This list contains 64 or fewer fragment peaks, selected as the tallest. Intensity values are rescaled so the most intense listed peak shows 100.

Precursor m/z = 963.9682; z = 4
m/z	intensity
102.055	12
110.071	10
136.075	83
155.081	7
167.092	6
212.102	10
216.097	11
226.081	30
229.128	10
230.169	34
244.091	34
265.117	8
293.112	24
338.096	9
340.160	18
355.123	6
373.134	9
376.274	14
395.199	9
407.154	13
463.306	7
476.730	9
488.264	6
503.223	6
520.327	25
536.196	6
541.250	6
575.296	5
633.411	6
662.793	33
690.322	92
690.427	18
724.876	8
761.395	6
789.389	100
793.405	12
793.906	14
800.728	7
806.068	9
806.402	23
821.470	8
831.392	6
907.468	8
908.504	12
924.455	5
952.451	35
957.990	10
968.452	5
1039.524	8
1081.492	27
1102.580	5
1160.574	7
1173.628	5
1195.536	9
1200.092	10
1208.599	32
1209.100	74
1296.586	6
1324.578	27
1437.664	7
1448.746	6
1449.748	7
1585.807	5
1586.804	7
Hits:
* [TMT6plex]-SGNSDVYENEIPGGQYTNLHFQAH[Carbamidomethyl]SMGLGSK[TMT6plex] - 0.90
Modifications: a TMT 6/10/11-plex tag on the N-terminus, carbamidomethylation on H24 and a TMT 6/10/11-plex tag on K31 | Matched intensity: 88% | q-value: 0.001 | Residues the ladder does not order: S1-N3, P12-L19, F21-Q22
Explained peaks: b6 at 789.39, b5 at 690.32, imm(Y) at 136.08, y20++ isotope at 1209.10, b7 at 952.45, int. EN at 244.09, cleaved tag at 230.17, y20++ at 1208.60, int. EN-H2O at 226.08, b8 at 1081.49, b10 at 1324.58, y3 at 520.33, int. YE at 293.11, y20+++ isotope at 806.40, y5 at 690.43, int. PGGQ at 340.16, y12++ isotope at 793.91, y1 at 376.27, int. YEN at 407.15, y12++ at 793.41, y7 at 908.50, imm(E) at 102.06, int. TN at 216.10, int. PGG at 212.10, y20-NH3++ at 1200.09, imm(H) at 110.07, y20+++ at 806.07, b9 at 1195.54, int. ENE at 373.13, y11++ at 724.88, y6 at 821.47, int. YT at 265.12, y2 at 463.31, int. PG at 155.08, b11 at 1437.66, y11 isotope at 1449.75, y12 isotope at 1586.80, a6 at 761.40, int. YENE at 536.20, b3 at 488.26, a10 at 1296.59, y4 at 633.41, int. FQAH[Carbamidomethyl] at 541.25, y11 at 1448.75, int. ENE-H2O at 355.12, int. PGGQY at 503.22, y8 at 1102.58, y12 at 1585.81, a7 at 924.46, y9 at 1173.63, b4 at 575.30

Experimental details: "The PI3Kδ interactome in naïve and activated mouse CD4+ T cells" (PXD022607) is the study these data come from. In terms of species, the sample is from Mus musculus. Sample details: material: CD4+ T cell blasts; extract: streptavidin affinity purification; mixed: p110δ-AviTag vs control pull-down, unstimulated vs TCR-stimulated. The protein sample was treated with trypsin for digestion. Mass spectrometer: Q Exactive Plus. Fragmentation method: HCD.